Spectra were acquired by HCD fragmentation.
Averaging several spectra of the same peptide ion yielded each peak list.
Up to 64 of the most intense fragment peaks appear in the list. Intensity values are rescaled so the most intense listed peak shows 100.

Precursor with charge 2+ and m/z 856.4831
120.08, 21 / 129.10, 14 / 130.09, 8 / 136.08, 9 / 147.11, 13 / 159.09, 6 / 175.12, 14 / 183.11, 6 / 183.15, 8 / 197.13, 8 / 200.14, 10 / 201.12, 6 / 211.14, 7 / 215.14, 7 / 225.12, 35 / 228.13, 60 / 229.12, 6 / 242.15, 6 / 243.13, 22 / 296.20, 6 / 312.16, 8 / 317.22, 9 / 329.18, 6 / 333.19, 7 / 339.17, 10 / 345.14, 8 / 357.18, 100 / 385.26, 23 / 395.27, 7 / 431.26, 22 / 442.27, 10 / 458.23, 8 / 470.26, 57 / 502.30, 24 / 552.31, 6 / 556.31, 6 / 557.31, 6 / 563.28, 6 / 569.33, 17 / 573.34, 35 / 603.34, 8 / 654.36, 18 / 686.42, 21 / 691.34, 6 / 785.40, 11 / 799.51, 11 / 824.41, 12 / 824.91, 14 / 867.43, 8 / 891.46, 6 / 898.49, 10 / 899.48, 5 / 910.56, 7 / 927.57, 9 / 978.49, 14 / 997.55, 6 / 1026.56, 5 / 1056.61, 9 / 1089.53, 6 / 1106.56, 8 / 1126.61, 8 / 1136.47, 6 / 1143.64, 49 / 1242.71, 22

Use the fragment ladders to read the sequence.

The precursor, m/z 856.4831 with charge state 2+, has neutral mass 1710.952 Da.

y series, read from the C-terminus, starting from water plus a proton (19.018):
y1 147.11: +128.09 = K
y3 317.22: +170.11 = a gap that may be A + V, or G + L/I (this step gives no order)
y4 431.26: +114.04 = N
y5 502.30: +71.04 = A
y6 573.34: +71.04 = A
y7 686.42: +113.08 = L/I
y8 799.51: +113.09 = L/I
y9 927.57: +128.06 = Q
y10 1056.61: +129.04 = E
y11 1143.64: +87.03 = S
y12 1242.71: +99.07 = V
From the final y ion to the full peptide (MH+): 469.25 = a gap, not read here

Reading the b ions from the N-terminus, with a proton (1.007) as the start:
b2 243.13: +242.12 = a gap that may be E + L/I, or K + N (this step gives no order)
b3 357.18: +114.05 = N
b4 470.26: +113.08 = L/I
b5 569.33: +99.07 = V
b7 785.40: +216.07 = a gap that may be D + T, or E + S (this step gives no order)
b9 1026.56: +241.16 = a gap that may be K + L/I, or L/I + Q (this step gives no order)

Together the steps give <gap 242.12>NLVSEQLLAAN<gap 170.11>K, with each open stretch written as its mass. Each L may be isoleucine.

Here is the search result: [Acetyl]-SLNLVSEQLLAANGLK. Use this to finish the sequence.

242.12 Da is [Acetyl]-SL, whose residues add up to 242.127.
170.11 Da is GL, whose residues add up to 170.106.
Its calculated mass is 1710.952 Da, and the precursor gives 1710.952.

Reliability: 0.99
Fragment ions: 129.10 [y1-H2O], 130.09 [y1-NH3], 147.11 [y1], 200.14 [int. LN-CO], 215.14 [a2], 225.12 [b2-H2O], 228.13 [int. LN], 242.15 [int. QL], 243.13 [b2], 317.22 [y3], 329.18 [a3], 339.17 [b3-H2O], 345.14 [int. SEQ], 357.18 [b3], 431.26 [y4], 442.27 [a4], 458.23 [int. SEQL], 470.26 [b4], 502.30 [y5], 552.31 [b5-NH3], 556.31 [y6-NH3], 569.33 [b5], 573.34 [y6], 686.42 [y7], 785.40 [b7], 799.51 [y8], 927.57 [y9], 1026.56 [b9], 1056.61 [y10], 1126.61 [y11-NH3], 1143.64 [y11], 1242.71 [y12]